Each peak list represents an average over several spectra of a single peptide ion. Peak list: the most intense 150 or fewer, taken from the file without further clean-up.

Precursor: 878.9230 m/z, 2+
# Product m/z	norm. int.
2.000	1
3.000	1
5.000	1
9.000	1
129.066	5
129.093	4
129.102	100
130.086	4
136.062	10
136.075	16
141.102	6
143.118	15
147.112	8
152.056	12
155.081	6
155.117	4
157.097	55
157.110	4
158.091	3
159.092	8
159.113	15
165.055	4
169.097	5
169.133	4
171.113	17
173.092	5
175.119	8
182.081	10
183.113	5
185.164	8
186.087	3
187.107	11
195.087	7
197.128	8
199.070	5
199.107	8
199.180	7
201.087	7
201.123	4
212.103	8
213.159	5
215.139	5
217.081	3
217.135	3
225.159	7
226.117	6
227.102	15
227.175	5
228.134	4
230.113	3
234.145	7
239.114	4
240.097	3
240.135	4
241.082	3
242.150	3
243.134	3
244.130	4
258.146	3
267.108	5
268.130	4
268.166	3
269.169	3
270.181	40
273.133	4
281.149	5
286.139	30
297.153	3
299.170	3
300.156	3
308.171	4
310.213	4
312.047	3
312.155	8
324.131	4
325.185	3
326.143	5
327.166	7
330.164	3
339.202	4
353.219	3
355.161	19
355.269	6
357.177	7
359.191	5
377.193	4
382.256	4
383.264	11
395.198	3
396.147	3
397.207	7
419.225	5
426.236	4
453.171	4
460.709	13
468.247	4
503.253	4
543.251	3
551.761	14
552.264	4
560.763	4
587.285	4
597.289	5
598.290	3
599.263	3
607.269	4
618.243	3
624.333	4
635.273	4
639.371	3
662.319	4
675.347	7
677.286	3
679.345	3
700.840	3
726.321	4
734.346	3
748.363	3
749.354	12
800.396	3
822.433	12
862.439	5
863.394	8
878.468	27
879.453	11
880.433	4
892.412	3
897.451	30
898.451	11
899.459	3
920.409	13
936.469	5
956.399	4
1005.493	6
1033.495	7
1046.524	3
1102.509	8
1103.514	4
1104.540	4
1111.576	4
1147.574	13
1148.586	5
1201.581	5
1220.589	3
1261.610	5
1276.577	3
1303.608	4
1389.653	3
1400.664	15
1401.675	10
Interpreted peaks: 129.102 a2, 136.075 imm(Y), 157.097 b2, 182.081 y1, 258.146 a3, 268.130 b3-H2O, 281.149 y2, 286.139 b3, 300.156 internal VEA, 308.171 internal HGI, 324.131 internal EHG, 355.161 internal PEQ, 357.177 b4, 395.198 internal HGIS, 396.147 internal EEH, 397.207 internal VEAP, 453.171 internal EEHG, 468.247 internal PEQL, 597.289 internal PEQLE, 598.290 internal PEQLE isotope, 675.347 y6, 700.840 y12++, 726.321 internal PEQLEE, 1046.524 y9, 1276.577 b12, 1303.608 y11, 1389.653 b13, 1400.664 y12, 1401.675 y12 isotope
Peptide: GVEAPEQLEEHGISVY
ID confidence: 90%
Modified residues: none
Molecular formula: C77H117N19O28
Explained intensity: 31%
Cleavages seen: 10 of 15
Protein's organism: Escherichia coli
Order not shown by the fragments: G1-V2, E6-Q7, L8-E10, H11-G12

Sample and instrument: The sample originates from Escherichia coli. The experiment used HCD for fragmentation.